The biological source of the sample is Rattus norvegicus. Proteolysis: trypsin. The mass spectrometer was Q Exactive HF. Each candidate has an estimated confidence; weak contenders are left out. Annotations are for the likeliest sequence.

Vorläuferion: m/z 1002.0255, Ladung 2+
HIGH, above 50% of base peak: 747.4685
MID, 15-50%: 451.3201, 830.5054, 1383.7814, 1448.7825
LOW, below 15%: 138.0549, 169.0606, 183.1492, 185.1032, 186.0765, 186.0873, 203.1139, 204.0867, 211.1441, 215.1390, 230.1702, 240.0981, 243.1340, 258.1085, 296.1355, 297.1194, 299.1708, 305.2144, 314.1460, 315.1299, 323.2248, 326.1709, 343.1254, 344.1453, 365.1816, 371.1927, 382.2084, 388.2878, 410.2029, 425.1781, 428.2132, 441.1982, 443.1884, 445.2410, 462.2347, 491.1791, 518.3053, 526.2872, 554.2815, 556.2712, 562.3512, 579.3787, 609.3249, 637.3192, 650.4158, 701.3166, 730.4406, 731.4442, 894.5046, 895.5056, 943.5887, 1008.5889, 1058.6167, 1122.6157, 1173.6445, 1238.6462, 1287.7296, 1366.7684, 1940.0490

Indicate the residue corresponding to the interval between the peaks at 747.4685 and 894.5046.
It works out to 147.0361, which fits methionine (M) with oxidation (residue mass 147.0354).

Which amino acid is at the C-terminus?
K, that is, lysine.

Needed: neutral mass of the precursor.
First m/z − 1.00728, then × 2: 2002.036 Da.

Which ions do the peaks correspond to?
183.1492 = internal PI-CO, 186.0873 = internal QG, 211.1441 = internal PI, 215.1390 = a2, 240.0981 = internal EQ-H2O, 243.1340 = b2, 258.1085 = internal EQ, 297.1194 = internal EQG-H2O, 305.2144 = cleaved tag, 314.1460 = internal QGQ, 315.1299 = internal EQG, 326.1709 = internal PID, 344.1453 = internal IDD, 371.1927 = b3, 410.2029 = b4-H2O, 428.2132 = b4, 441.1982 = internal PIDD, 443.1884 = internal EQGQ, 451.3201 = y1, 491.1791 = internal DDLM[+15.9949], 554.2815 = internal PIDDL, 556.2712 = b5, 562.3512 = y2-NH3, 579.3787 = y2, 650.4158 = y3, 701.3166 = internal PIDDLM[+15.9949], 730.4406 = y4-NH3, 747.4685 = y4, 830.5054 = y5-CH4SO, 894.5046 = y5, 943.5887 = y6-CH4SO, 1058.6167 = y7-CH4SO, 1122.6157 = y7, 1173.6445 = y8-CH4SO, 1383.7814 = y10-CH4SO

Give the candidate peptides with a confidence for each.
LEQGQPIDDLM[+15.9949]PAQK[+304.2071], very high